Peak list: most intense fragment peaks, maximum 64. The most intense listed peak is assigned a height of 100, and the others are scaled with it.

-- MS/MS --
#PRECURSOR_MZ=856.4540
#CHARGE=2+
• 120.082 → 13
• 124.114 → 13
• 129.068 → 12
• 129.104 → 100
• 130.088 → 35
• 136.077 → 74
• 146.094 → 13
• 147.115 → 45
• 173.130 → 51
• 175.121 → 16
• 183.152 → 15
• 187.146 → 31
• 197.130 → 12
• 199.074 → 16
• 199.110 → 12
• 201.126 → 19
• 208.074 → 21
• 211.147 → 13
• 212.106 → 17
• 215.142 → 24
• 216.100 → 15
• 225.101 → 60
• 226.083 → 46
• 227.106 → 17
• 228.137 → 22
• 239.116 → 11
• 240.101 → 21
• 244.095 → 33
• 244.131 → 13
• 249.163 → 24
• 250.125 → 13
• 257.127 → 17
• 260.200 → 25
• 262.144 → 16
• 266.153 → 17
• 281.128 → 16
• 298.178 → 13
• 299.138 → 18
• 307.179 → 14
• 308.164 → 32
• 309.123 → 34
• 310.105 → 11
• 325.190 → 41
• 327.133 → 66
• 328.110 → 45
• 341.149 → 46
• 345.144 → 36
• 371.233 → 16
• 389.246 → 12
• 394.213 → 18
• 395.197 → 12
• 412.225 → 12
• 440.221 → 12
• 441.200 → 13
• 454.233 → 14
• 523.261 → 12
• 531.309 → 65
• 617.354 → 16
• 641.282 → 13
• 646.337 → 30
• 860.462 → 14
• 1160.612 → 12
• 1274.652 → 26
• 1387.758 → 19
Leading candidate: NPILNSNVTIN[Deamidated]GWIR
Confidence in the match: 99%
PTMs: deamidation on N11 | Formula: C76H122N22O23 | Theoretical neutral mass: 1710.9053 Da | Error: -6.9 ppm
Matched peaks: [(531.309, "y4"), (325.190, "b3"), (308.164, "b3-NH3"), (646.337, "y5"), (1274.652, "y11"), (1387.758, "y12"), (212.106, "b2"), (175.121, "y1"), (860.462, "y7"), (307.179, "b3-H2O"), (1160.612, "y10")]

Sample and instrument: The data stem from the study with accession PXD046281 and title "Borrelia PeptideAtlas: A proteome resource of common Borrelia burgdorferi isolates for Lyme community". Sample source (organism): Borreliella burgdorferi. Sample conditions: strain: B31; time: stationary phase; method: Q Exactive.